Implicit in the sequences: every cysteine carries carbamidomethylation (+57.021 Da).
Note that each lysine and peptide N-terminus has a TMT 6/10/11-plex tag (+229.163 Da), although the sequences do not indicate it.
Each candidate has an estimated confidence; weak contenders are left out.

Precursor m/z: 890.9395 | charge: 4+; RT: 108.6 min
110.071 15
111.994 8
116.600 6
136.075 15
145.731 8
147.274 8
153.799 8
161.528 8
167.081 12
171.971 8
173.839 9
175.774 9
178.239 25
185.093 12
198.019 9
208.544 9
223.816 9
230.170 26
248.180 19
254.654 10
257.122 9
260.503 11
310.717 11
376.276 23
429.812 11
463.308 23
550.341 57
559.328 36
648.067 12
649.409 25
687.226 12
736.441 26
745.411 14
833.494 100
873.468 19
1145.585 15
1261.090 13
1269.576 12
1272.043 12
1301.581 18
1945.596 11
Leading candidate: VTEWQQTYTYDSGIHSGANTCVPSVSSK [fairly confident]
Modified residues: only the fixed ones | Chemical formula: C149[13C]8H240N38[15N]2O52S | Monoisotopic mass: 3559.7295 Da | Precursor mass error: -0.2 ppm | Share of listed intensity explained: 57% | Bonds covered: 9 of 27 | Taxon: Felis catus
Peak labels:
110.071 15 immonium H
111.994 8 ?
116.600 6 ?
136.075 15 immonium Y
145.731 8 ?
147.274 8 ?
153.799 8 ?
161.528 8 ?
167.081 12 int(PS-18)
171.971 8 ?
173.839 9 ?
175.774 9 ?
178.239 25 ?
185.093 12 int(PS)
198.019 9 ?
208.544 9 ?
223.816 9 ?
230.170 26 intact tag
248.180 19 ?
254.654 10 ?
257.122 9 ?
260.503 11 ?
310.717 11 ?
376.276 23 y1
429.812 11 ?
463.308 23 y2
550.341 57 y3
559.328 36 b3
648.067 12 ?
649.409 25 y4
687.226 12 ?
736.441 26 y5
745.411 14 b4
833.494 100 y6
873.468 19 b5
1145.585 15 ?
1261.090 13 ?
1269.576 12 ?
1272.043 12 ?
1301.581 18 ?
1945.596 11 ?

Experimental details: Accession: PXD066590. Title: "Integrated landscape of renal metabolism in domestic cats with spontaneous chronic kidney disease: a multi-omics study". Taxon: Felis catus. Conditions of this sample: material: kidney medulla. Proteins were subjected to digestion with trypsin. Source instrument: Orbitrap Fusion Lumos.